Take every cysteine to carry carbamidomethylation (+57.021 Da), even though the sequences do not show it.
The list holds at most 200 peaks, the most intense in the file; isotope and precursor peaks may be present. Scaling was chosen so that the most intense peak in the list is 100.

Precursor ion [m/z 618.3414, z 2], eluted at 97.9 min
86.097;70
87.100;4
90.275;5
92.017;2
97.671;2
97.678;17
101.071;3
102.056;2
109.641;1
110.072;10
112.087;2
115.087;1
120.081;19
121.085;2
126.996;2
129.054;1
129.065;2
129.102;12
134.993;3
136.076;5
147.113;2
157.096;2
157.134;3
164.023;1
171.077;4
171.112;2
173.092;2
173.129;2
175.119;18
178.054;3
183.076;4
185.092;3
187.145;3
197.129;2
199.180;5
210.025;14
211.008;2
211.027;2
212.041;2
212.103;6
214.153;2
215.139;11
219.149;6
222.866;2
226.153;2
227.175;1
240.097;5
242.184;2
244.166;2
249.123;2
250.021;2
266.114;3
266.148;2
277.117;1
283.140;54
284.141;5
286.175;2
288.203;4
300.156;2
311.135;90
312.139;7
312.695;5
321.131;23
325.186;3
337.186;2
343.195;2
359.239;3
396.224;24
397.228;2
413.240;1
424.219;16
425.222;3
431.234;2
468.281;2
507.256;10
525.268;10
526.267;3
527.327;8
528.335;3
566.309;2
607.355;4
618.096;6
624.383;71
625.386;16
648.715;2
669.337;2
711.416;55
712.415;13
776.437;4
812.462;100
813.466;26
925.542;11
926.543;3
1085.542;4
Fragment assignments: 86.097 is Imm-L/I, 87.100 is Imm-L/I+i, 101.071 is Imm-Q, 112.087 is Imm-R-NH3, 129.065 is internal AG, 157.096 is internal SP-CO, 175.119 is y1, 183.076 is b2, 185.092 is internal SP, 187.145 is internal IT-CO, 197.129 is internal IT-H2O, 212.103 is a3, 215.139 is internal IT, 240.097 is b3, 266.148 is internal PPA, 283.140 is a4, 284.141 is a4+i, 286.175 is internal AIT, 288.203 is y2, 311.135 is b4, 312.139 is b4+i, 312.695 is y6^2, 337.186 is internal PPAA, 343.195 is internal GAIT, 359.239 is y3, 396.224 is a5, 397.228 is a5+i, 424.219 is b5, 425.222 is b5+i, 507.256 is b6-H2O, 525.268 is b6, 526.267 is b6+i, 527.327 is y5, 607.355 is y6-NH3, 624.383 is y6, 625.386 is y6+i, 711.416 is y7, 712.415 is y7+i, 812.462 is y8, 813.466 is y8+i, 925.542 is y9, 926.543 is y9+i
Candidates: {"(-17.03)-QAGAITSPPAALR": "99%"}
Chemical formula: C54H90N16O17 | Monoisotopic mass: 1234.6670 Da | Bond coverage: 10 of 12 | Taxon: Leishmania tarentolae | Neutral mass: 1234.668 Da

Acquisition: Species in the dataset: Leishmania tarentolae and Trypanosoma cruzi cruzi. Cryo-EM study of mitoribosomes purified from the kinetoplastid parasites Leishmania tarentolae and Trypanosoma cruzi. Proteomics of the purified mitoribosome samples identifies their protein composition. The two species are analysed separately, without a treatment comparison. The protease here was trypsin. Fragment spectra were generated by HCD and measured on Q Exactive.